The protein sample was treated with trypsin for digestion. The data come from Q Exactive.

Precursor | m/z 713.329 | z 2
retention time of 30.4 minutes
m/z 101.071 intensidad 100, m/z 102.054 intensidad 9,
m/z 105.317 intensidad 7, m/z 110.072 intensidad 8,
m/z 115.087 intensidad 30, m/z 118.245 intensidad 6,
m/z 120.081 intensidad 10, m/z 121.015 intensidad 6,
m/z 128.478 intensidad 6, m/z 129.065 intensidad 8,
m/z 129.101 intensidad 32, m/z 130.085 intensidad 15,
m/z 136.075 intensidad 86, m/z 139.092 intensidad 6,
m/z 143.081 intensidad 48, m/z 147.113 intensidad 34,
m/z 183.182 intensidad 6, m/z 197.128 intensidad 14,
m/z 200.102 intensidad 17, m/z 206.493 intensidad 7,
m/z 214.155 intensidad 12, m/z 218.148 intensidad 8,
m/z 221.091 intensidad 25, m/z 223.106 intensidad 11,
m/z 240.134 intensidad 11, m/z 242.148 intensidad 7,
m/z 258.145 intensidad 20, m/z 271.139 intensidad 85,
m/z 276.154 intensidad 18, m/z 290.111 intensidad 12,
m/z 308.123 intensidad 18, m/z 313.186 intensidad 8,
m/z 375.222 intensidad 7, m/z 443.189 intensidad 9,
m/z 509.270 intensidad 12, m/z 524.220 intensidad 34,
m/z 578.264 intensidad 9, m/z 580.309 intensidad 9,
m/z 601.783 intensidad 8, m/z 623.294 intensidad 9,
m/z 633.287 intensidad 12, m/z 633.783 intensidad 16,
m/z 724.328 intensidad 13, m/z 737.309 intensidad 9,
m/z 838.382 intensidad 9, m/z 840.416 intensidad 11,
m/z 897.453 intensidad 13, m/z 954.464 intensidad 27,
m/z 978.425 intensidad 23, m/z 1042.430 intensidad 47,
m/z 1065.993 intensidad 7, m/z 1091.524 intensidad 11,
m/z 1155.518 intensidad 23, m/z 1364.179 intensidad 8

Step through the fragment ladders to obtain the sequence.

The precursor's neutral mass is 1424.643 Da, given m/z 713.329 and charge 2+.

y series, read from the C-terminus, beginning at water plus a proton (19.018):
y1 147.113: +128.095 = K
y2 276.154: +129.041 = E
y3 375.222: +99.068 = V
y4 524.220: +148.998 = C(+45.99)
y5 623.294: +99.074 = V
y6 724.328: +101.034 = T
y7 838.382: +114.054 = N
y9 1042.430: +204.048 = a mass that would fit G + M(+15.99)
y10 1155.518: +113.088 = L/I
Gap from the last y ion to MH+: 270.13 = a mass that would fit N + R

b series, reading in from the N-terminus, initial value a proton (1.007):
b2 143.081: +142.074 = possibly A + A
b3 271.139: +128.058 = Q

Combined: [gap 142.074]QL[gap 204.048]NTVC(mmts)VEK. These steps give only the mass of each gap. Each L may be isoleucine.

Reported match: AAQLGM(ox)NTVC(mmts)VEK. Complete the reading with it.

142.074: AA, 142.074 by calculation
204.048: GM(ox), 204.057 by calculation
Peptide mass: 1424.646 Da (calculated).

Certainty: near certain, 99%
Identified fragments: 101.071 = imm Q | 102.054 = imm E | 115.087 = a2 | 129.101 = y1-H2O | 130.085 = y1-NH3 | 143.081 = b2 | 147.113 = y1 | 200.102 = internal AQ | 214.155 = internal QL-CO | 242.148 = internal QL | 258.145 = y2-H2O | 271.139 = b3 | 276.154 = y2 | 313.186 = internal AQL | 375.222 = y3 | 524.220 = y4 | 578.264 = y10 2+ | 623.294 = y5 | 633.287 = y11-H2O 2+ | 633.783 = y11-NH3 2+ | 724.328 = y6 | 838.382 = y7 | 1042.430 = y9 | 1091.524 = y10-CH4SO | 1155.518 = y10